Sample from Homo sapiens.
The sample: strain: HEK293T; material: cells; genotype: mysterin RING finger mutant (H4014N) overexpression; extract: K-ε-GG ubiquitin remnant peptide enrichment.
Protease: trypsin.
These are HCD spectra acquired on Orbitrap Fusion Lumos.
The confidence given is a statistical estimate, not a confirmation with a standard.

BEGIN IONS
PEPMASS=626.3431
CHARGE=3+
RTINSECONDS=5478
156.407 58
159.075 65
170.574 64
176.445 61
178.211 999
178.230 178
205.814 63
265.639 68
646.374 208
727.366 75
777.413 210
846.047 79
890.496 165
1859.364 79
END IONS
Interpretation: FLK[GG]GEGLQLMNLMLR (0.60)
What each peak is:
* 646.374 = y5
* 777.413 = y6
* 890.496 = y7